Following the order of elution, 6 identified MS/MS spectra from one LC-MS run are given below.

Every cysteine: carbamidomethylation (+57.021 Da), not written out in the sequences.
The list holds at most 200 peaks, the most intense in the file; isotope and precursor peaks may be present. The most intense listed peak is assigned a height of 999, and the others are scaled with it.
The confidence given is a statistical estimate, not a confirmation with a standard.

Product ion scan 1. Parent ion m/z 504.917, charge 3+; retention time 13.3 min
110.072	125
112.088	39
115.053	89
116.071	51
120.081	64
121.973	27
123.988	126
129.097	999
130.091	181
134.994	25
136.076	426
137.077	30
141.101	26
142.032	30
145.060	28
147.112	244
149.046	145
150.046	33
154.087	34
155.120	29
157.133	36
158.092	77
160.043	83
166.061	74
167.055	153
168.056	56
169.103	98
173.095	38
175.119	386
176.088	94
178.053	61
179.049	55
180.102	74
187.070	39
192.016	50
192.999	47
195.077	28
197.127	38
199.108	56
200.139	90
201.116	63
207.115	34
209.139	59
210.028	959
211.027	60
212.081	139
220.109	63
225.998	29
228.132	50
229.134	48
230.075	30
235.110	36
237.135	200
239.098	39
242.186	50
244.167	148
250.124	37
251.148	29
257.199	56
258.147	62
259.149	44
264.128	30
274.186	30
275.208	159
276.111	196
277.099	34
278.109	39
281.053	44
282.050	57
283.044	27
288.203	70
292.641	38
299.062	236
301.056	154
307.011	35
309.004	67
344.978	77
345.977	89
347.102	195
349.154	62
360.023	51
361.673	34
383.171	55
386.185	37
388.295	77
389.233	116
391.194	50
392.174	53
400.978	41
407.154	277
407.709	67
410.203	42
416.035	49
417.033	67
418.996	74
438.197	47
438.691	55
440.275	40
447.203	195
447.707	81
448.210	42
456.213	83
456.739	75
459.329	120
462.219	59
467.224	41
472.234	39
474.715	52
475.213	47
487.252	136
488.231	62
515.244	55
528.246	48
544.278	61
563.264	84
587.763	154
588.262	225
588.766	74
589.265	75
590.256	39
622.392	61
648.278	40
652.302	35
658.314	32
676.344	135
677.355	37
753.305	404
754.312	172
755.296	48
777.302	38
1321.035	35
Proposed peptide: M[Oxidation]KAEDGENYAIKK
Match confidence: high
Protein match: Tubulin-specific chaperone A (Tbca, P48428)
Stretches of unproven order: M1-E7
Ions assigned:
147.112,y1
275.208,y2
388.295,y3
459.329,y4
622.392,y5
777.302,b7
257.199,y2-18
136.076,immonium Y

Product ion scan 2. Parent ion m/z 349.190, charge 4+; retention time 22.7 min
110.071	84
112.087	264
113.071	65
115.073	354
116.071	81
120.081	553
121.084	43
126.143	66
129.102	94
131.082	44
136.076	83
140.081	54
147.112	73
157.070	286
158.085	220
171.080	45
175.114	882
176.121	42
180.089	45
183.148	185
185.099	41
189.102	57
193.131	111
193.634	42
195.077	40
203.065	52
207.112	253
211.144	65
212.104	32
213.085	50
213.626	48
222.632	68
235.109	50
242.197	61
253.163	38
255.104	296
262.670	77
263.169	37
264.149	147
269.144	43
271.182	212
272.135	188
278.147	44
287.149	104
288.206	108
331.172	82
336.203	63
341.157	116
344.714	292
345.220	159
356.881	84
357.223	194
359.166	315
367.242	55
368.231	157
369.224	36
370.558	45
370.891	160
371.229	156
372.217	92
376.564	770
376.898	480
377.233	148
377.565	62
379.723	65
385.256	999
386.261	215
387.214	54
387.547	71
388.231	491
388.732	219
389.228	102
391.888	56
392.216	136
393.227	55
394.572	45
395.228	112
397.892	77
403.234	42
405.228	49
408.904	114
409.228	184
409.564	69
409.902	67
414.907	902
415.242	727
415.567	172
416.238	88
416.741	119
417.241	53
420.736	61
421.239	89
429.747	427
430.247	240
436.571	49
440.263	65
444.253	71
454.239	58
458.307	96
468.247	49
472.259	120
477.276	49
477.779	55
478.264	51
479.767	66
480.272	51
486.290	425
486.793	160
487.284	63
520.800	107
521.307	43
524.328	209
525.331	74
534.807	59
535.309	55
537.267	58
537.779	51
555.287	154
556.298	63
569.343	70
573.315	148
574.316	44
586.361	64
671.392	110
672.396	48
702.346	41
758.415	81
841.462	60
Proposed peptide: SDRLM[Oxidation]SFRPIR
Match confidence: very high
Protein match: Beta-crystallin B1 (Crybb1, Q9WVJ5)
Stretches of unproven order: S1-D2, I10-R11
Ions assigned:
288.206,y2
385.256,y3
193.131,y3(2+)
271.182,y4(2+)
344.714,y5(2+)
388.231,y6(2+)
397.892,y9(3+)
203.065,b2
359.166,b3
180.089,b3(2+)
472.259,b4
367.242,y3-18
368.231,y3-17
524.328,y4-17
262.670,y4-17(2+)
671.392,y5-17
336.203,y5-17(2+)
758.415,y6-17
379.723,y6-17(2+)
341.157,b3-18
171.080,b3-18(2+)
454.239,b4-18
555.287,b5-64
331.172,a3
444.253,a4
112.087,immonium R-17
120.081,immonium F
121.084,immonium F+i
193.634,y3(2+)+i
263.169,y4-17(2+)+i
345.220,y5(2+)+i
386.261,y3+i
388.732,y6(2+)+i
525.331,y4-17+i
672.396,y5-17+i

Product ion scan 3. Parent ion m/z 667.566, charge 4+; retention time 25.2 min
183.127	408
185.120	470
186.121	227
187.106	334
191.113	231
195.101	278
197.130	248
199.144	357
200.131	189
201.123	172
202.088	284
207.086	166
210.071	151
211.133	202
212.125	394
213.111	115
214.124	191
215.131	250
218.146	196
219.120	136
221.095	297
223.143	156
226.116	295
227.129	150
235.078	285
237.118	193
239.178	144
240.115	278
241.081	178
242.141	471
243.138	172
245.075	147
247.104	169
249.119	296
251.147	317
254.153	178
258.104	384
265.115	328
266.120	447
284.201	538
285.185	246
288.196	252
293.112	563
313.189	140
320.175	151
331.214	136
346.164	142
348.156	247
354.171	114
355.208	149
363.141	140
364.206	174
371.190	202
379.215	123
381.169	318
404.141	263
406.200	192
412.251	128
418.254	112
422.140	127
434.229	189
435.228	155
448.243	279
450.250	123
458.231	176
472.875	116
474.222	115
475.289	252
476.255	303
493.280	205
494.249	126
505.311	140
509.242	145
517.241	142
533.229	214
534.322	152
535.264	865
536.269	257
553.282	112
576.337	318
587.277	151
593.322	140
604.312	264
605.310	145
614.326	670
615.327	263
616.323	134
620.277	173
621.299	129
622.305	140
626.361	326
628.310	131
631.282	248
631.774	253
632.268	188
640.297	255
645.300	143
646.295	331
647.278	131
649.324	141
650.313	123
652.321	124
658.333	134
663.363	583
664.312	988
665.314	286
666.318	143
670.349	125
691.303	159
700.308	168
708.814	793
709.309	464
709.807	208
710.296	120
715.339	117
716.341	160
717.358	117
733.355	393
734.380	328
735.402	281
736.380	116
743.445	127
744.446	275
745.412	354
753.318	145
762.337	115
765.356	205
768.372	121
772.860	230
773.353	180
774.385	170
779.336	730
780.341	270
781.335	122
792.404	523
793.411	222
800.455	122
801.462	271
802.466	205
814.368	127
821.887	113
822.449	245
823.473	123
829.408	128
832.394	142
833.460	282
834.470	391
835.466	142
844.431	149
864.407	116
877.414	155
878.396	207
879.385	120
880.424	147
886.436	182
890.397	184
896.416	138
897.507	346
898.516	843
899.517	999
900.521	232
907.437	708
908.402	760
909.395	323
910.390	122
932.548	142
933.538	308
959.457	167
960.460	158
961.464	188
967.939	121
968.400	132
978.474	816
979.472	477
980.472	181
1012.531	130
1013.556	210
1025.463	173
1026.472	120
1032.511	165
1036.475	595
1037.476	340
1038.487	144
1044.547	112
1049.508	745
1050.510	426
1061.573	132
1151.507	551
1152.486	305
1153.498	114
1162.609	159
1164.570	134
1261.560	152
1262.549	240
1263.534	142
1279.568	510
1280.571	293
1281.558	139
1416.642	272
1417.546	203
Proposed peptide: KM[Oxidation]SIQEYELIHQDKEDESCLR
Match confidence: very high
Protein match: Phosducin (Pdc, Q9QW08)
Stretches of unproven order: K1-I4, K14-E15, S18-R21
Ions assigned:
535.264,y4
664.312,y5
779.336,y6
1036.475,y8
346.164,y8(3+)
1151.507,y9
1279.568,y10
708.814,y11(2+)
472.875,y11(3+)
765.356,y12(2+)
821.887,y13(2+)
967.939,y15(2+)
476.255,b4
604.312,b5
733.355,b6
896.416,b7
1025.463,b8
646.295,y5-18
647.278,y5-17
381.169,y6-18(2+)
1261.560,y10-18
1262.549,y10-17
631.282,y10-18(2+)
631.774,y10-17(2+)
700.308,y11-17(2+)
877.414,y14-18(2+)
715.339,b6-18
879.385,b7-17
961.464,b8-64
371.190,internal-IQE
406.200,internal-YEL
493.280,internal-ELIH
536.269,y4+i
605.310,b5+i
665.314,y5+i
666.318,y5+2i
780.341,y6+i
1026.472,b8+i
1037.476,y8+i
1038.487,y8+2i
1280.571,y10+i
Probably co-isolated: GILAADESTGSIAK [z=2] - y5 475.289, y6 576.337, y9 907.437, y10 978.474, y11 1049.508

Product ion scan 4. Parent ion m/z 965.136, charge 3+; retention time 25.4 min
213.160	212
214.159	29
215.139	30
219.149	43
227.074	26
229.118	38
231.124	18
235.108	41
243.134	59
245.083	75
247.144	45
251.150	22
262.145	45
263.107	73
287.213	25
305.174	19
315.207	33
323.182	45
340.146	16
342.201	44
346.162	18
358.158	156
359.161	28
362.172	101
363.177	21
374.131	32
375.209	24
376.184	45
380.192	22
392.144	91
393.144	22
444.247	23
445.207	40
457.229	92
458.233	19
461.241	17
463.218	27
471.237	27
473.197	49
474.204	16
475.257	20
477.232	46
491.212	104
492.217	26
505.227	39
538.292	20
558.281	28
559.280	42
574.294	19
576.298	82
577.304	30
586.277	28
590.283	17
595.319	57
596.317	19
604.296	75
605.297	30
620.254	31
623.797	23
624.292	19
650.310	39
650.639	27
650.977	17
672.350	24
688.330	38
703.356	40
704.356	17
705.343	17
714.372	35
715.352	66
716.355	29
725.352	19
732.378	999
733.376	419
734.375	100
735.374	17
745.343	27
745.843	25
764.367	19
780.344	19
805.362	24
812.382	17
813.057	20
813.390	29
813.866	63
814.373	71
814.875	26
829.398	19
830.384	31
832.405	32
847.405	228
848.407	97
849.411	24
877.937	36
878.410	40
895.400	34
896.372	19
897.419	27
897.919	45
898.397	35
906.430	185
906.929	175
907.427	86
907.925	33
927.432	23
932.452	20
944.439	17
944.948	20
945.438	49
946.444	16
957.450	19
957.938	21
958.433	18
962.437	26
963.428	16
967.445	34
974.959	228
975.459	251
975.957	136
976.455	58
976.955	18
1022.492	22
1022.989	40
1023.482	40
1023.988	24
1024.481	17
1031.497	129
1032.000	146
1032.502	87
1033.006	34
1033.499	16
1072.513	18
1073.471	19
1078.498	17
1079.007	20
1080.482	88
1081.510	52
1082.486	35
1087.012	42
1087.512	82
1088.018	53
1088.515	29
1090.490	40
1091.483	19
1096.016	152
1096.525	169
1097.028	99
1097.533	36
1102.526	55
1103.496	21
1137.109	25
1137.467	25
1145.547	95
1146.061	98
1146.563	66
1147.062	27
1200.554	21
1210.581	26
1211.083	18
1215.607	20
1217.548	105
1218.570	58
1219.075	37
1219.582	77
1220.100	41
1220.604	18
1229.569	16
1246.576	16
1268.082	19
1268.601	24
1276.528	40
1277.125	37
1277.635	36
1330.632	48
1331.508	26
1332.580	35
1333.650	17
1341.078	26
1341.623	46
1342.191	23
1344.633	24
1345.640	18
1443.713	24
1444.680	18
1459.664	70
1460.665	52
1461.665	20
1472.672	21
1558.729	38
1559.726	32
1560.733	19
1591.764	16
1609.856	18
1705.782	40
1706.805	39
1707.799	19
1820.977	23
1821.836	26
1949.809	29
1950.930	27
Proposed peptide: VLEDFVEIHGKHNERQDDHGYISR
Match confidence: very high
Protein match: Alpha-crystallin A chain (Cryaa, P24622)
Stretches of unproven order: V1-L2, G10-K11, Y21-R24
Ions assigned:
538.292,y4
595.319,y5
732.378,y6
847.405,y7
962.437,y8
1090.490,y9
1246.576,y10
623.797,y10(2+)
688.330,y11(2+)
745.343,y12(2+)
813.866,y13(2+)
906.430,y15(2+)
974.959,y16(2+)
1031.497,y17(2+)
1096.016,y18(2+)
1145.547,y19(2+)
213.160,b2
342.201,b3
457.229,b4
604.296,b5
703.356,b6
832.405,b7
1081.510,b18(2+)
714.372,y6-18
715.352,y6-17
829.398,y7-18
830.384,y7-17
1073.471,y9-17
1229.569,y10-17
1472.672,y12-17
805.362,y13-17(2+)
897.419,y15-18(2+)
897.919,y15-17(2+)
1022.492,y17-18(2+)
1022.989,y17-17(2+)
1087.012,y18-18(2+)
1087.512,y18-17(2+)
1210.581,y20-17(2+)
1268.082,y21-17(2+)
586.277,b5-18
1072.513,b18-18(2+)
576.298,a5
215.139,internal-LE-28
219.149,internal-FV-28
229.118,internal-VE
243.134,internal-LE
247.144,internal-FV
251.150,internal-IH
323.182,internal-HGK
358.158,internal-LED
362.172,internal-DFV
376.184,internal-FVE
380.192,internal-EIH
392.144,internal-EDF
471.237,internal-HGYI
491.212,internal-EDFV
505.227,internal-LEDF
359.161,internal-LED+i
363.177,internal-DFV+i
393.144,internal-EDF+i
458.233,b4+i
492.217,internal-EDFV+i
577.304,a5+i
605.297,b5+i
704.356,b6+i
716.355,y6-17+i
733.376,y6+i
734.375,y6+2i
735.374,y6+3i
745.843,y12(2+)+i
814.373,y13(2+)+i
814.875,y13(2+)+2i
848.407,y7+i
849.411,y7+2i
906.929,y15(2+)+i
907.427,y15(2+)+2i
907.925,y15(2+)+3i
975.459,y16(2+)+i
975.957,y16(2+)+2i
976.455,y16(2+)+3i
1023.482,y17-17(2+)+i
1023.988,y17-17(2+)+2i
1024.481,y17-17(2+)+3i
1032.000,y17(2+)+i
1032.502,y17(2+)+2i
1033.006,y17(2+)+3i
1088.018,y18-17(2+)+i
1088.515,y18-17(2+)+2i
1096.525,y18(2+)+i
1097.028,y18(2+)+2i
1097.533,y18(2+)+3i
1211.083,y20-17(2+)+i

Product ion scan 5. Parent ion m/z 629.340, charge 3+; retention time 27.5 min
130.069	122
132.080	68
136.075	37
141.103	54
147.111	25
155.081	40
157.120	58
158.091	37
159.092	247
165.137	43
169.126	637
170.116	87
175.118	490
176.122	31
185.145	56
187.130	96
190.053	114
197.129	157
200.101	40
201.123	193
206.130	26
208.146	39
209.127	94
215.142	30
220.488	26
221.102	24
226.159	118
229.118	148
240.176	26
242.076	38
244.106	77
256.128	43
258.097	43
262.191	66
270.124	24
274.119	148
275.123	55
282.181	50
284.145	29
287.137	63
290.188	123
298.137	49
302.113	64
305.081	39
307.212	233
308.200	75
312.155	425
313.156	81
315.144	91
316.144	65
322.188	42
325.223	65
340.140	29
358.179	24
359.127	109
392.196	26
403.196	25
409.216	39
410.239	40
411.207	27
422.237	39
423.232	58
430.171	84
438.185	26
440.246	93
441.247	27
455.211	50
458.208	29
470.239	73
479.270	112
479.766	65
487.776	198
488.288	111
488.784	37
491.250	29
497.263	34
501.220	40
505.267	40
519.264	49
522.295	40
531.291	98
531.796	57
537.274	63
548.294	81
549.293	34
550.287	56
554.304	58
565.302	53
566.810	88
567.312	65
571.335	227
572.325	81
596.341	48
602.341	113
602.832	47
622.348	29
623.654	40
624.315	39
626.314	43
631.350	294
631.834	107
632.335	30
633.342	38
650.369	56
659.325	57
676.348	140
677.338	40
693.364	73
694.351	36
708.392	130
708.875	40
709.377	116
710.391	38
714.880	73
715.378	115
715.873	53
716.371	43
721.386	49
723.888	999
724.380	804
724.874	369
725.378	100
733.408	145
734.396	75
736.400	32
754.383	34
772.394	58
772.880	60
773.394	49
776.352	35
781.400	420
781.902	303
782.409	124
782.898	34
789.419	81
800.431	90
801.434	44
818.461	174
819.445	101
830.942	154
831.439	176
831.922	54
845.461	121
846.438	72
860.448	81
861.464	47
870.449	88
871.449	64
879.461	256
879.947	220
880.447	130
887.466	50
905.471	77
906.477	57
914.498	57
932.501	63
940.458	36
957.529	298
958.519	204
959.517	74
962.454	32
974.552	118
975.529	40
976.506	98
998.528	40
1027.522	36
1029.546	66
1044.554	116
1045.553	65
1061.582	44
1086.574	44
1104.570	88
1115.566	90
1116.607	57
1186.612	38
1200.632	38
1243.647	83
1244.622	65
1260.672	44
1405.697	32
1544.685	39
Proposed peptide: KPVDWGAASPAIQSFRR
Match confidence: very high
Protein match: Gamma-crystallin S (Crygs, O35486)
Stretches of unproven order: A11-R16
Ions assigned:
175.118,y1
974.552,y8
487.776,y8(2+)
1061.582,y9
531.291,y9(2+)
566.810,y10(2+)
602.341,y11(2+)
1260.672,y12
723.888,y13(2+)
781.400,y14(2+)
830.942,y15(2+)
879.461,y16(2+)
226.159,b2
325.223,b3
440.246,b4
754.383,b7
505.267,b10(2+)
158.091,y1-17
548.294,y4-17
676.348,y5-17
957.529,y8-17
479.270,y8-17(2+)
1044.554,y9-17
522.295,y9-18(2+)
1186.612,y11-17
1243.647,y12-17
714.880,y13-18(2+)
715.378,y13-17(2+)
772.394,y14-18(2+)
772.880,y14-17(2+)
870.449,y16-18(2+)
208.146,b2-18
209.127,b2-17
307.212,b3-18
308.200,b3-17
422.237,b4-18
423.232,b4-17
623.654,p-17(3+)
200.101,internal-GAA
256.128,internal-ASP
282.181,internal-PAI
287.137,internal-GAAS
312.155,internal-PVD
315.144,internal-WGA
410.239,internal-PAIQ
430.171,internal-DWGA
519.264,internal-QSFR
159.092,immonium W
176.122,y1+i
313.156,internal-PVD+i
441.247,b4+i
531.796,y9(2+)+i
549.293,y4-17+i
567.312,y10(2+)+i
715.873,y13-17(2+)+i
716.371,y13-17(2+)+2i
781.902,y14(2+)+i
782.409,y14(2+)+2i
831.439,y15(2+)+i
1045.553,y9-17+i

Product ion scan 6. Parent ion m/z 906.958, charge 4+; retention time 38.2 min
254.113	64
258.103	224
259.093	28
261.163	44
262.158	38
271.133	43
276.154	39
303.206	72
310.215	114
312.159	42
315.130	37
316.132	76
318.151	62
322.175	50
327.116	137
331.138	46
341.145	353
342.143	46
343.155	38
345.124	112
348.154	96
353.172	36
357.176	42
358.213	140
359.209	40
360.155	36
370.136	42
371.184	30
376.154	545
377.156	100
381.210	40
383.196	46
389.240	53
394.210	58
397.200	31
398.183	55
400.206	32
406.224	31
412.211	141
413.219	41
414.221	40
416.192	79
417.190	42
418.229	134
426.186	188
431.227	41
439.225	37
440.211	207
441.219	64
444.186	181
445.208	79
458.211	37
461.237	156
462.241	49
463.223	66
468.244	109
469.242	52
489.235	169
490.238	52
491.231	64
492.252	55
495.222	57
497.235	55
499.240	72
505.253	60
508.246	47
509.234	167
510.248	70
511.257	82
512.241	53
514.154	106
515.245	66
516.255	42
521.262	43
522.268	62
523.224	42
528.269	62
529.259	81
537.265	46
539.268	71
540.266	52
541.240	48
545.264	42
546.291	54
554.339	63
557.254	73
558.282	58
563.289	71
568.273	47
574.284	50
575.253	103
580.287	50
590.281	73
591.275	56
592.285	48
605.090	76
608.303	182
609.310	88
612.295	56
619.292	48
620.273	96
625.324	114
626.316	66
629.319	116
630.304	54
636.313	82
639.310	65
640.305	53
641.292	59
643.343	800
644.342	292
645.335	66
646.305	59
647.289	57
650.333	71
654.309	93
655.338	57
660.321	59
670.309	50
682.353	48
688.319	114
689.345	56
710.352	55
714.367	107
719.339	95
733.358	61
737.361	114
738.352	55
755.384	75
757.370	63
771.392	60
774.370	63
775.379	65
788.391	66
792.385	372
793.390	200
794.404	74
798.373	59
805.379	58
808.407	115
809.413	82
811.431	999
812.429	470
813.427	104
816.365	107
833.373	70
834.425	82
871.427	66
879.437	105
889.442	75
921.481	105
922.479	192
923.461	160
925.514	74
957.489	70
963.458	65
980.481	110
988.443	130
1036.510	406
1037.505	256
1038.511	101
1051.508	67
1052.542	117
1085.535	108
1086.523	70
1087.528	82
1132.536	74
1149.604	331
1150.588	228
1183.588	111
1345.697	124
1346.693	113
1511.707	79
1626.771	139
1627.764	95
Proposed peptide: KLGDNTYPFLLTFPDYLPCSVMLQPAPQDVGK
Match confidence: high
Protein match: S-arrestin (Sag, P20443)
Stretches of unproven order: K1-N5, L11-T12, F13-L17, P18-Q24, V30-K32
Ions assigned:
303.206,y3
418.229,y4
546.291,y5
643.343,y6
322.175,y6(2+)
714.367,y7
811.431,y8
406.224,y8(2+)
1626.771,y15
528.269,b5
629.319,b6
792.385,b7
889.442,b8
1036.510,b9
1149.604,b10
682.353,b12(2+)
529.259,y5-17
625.324,y6-18
626.316,y6-17
794.404,y8-17
921.481,y9-18
922.479,y9-17
461.237,y9-18(2+)
1511.707,y14-18
805.379,y15-17(2+)
397.200,b4-17
511.257,b5-17
612.295,b6-17
774.370,b7-18
871.427,b8-18
510.248,b9-17(2+)
1345.697,b12-18
341.145,internal-PQD
345.124,internal-PCS
358.213,internal-PFL
360.155,internal-FPD
394.210,internal-QPAP
440.211,internal-PQDV
489.235,internal-PDYL
497.235,internal-PQDVG
509.234,internal-PAPQD
608.303,internal-PAPQDV
688.319,internal-PCSVML
441.219,internal-PQDV+i
490.238,internal-PDYL+i
609.310,internal-PAPQDV+i
644.342,y6+i
793.390,b7+i
812.429,y8+i
813.427,y8+2i
1037.505,b9+i
1038.511,b9+2i
1346.693,b12-18+i
1627.764,y15+i

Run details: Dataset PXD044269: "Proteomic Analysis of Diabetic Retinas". The sample material stems from Mus musculus. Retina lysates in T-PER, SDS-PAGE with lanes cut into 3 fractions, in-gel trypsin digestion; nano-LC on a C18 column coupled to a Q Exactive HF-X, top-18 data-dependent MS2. Sample details: strain: C57BL/6J; material: retina; extract: global proteome (no glycan enrichment). Peptides were produced with trypsin as the protease.